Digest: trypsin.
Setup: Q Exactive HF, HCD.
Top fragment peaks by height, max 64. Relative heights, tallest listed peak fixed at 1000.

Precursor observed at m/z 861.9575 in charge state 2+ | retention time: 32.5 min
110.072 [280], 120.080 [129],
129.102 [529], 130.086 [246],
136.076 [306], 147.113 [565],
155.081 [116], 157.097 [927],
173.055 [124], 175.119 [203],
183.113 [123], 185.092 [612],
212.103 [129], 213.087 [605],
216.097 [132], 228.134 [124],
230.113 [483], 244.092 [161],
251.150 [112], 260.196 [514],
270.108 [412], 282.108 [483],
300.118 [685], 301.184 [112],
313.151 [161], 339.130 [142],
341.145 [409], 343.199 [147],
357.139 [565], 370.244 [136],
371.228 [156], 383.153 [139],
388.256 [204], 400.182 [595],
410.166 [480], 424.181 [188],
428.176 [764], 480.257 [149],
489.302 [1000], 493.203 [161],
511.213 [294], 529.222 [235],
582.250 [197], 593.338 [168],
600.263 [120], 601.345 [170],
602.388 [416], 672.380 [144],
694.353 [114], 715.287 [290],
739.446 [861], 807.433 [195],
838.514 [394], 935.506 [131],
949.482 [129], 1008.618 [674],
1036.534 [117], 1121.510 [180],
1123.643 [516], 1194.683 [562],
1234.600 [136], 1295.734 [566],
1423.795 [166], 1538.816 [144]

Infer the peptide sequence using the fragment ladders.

At charge 2+, a precursor m/z of 861.9575 gives a neutral mass of 1721.900 Da.

y ladder, read from the C-terminal end, beginning with water plus a proton (19.018):
y1 147.113: +128.095 = K
y2 260.196: +113.083 = L/I
y3 388.256: +128.060 = Q
y4 489.302: +101.046 = T
y5 602.388: +113.086 = L/I
y6 739.446: +137.058 = H
y7 838.514: +99.068 = V
y9 1008.618: +170.104 = a gap that may be A + V, or G + L/I (this step gives no order)
y10 1123.643: +115.025 = D
y11 1194.683: +71.040 = A
y12 1295.734: +101.051 = T
y 1423.795: +128.061 = a gap that may be Q, or A + G (this step gives no order)
y 1538.816: +115.021 = D
Taking the last y ion from MH+ leaves 184.09 = a gap that may be P + S (this step gives no order)

We read the b series from the N-terminus, starting from a proton (1.007):
b2 185.092: +184.085 = a gap that may be P + S (this step gives no order)
b3 300.118: +115.026 = D
b4 357.139: +57.021 = G
b5 428.176: +71.037 = A
b6 529.222: +101.046 = T
b7 600.263: +71.041 = A
b8 715.287: +115.024 = D
b 1121.510: +406.223 = an unread stretch
b 1234.600: +113.090 = L/I

That gives [184.085 Da]DGATAD[170.104 Da]VHLTQLK; these steps do not settle the rest. Any L could be I.

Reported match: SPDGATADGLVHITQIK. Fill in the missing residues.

184.085 Da is SP, whose residues add up to 184.085.
170.104 Da is GL, whose residues add up to 170.106.
Whole peptide: calculated 1721.895 Da, measured 1721.900.

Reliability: confident, 99%
Fragment matches: y4 (489.302), a2 (157.097), y6 (739.446), b5 (428.176), b3 (300.118), y9 (1008.618), b2 (185.092), int. PD (213.087), a5 (400.182), y12 (1295.734), b4 (357.139), y1 (147.113), y11 (1194.683), y1-H2O (129.102), y10 (1123.643), y2 (260.196), b3-H2O (282.108), int. TQ (230.113), b5-H2O (410.166), y5 (602.388), int. PDG (270.108), int. PDGA (341.145), y7 (838.514), b6-H2O (511.213), b8 (715.287), immonium H (110.072), y1-NH3 (130.086), b6 (529.222), y3 (388.256), b7-H2O (582.250), b12 (1121.510), y14 (1423.795), int. DGA (244.092), y3-NH3 (371.228), int. HITQ (480.257), int. ITQ (343.199), y15 (1538.816), b4-H2O (339.130), b13 (1234.600), y3-H2O (370.244), int. TQ-H2O (212.103), int. DG (173.055), b7 (600.263), int. HI (251.150)